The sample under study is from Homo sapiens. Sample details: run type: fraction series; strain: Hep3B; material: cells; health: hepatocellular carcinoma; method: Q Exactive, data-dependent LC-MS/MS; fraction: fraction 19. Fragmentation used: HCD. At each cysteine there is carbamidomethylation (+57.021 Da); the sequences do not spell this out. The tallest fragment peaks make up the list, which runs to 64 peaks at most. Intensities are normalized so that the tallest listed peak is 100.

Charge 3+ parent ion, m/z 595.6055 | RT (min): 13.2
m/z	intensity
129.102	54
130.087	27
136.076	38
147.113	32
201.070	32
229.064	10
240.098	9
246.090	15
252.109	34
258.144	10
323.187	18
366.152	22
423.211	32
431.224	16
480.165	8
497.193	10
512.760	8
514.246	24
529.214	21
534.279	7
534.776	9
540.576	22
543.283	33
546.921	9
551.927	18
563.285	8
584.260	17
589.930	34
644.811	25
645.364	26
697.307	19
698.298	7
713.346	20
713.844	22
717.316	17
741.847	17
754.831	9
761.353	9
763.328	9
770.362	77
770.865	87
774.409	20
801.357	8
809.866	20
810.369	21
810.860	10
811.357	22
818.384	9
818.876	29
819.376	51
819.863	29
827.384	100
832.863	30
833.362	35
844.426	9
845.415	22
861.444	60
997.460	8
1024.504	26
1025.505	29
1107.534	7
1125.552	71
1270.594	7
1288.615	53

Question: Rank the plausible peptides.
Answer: MNGGHYTYSENRVEK (prob. 99%)

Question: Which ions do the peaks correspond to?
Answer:
129.102: y1-H2O
130.087: y1-NH3
136.076: imm. Y
147.113: y1
229.064: b2-NH3
246.090: b2
252.109: GGH internal
258.144: y2-H2O
323.187: y5^2
366.152: NGGH internal
431.224: y7^2
480.165: b5-NH3
497.193: b5
512.760: y8^2
551.927: y14^3
563.285: y9^2
589.930: precursor-NH3^3
644.811: y10^2
645.364: y5
713.346: y11^2
713.844: y11^2 13C
741.847: y12^2
761.353: y13-H2O^2
770.362: y13^2
770.865: y13^2 13C
774.409: y6
818.384: y14-H2O^2
818.876: y14-NH3^2
819.376: y14-NH3^2 13C
827.384: y14^2
861.444: y7
1024.504: y8
1025.505: y8 13C
1107.534: y9-H2O
1125.552: y9
1270.594: y10-H2O
1288.615: y10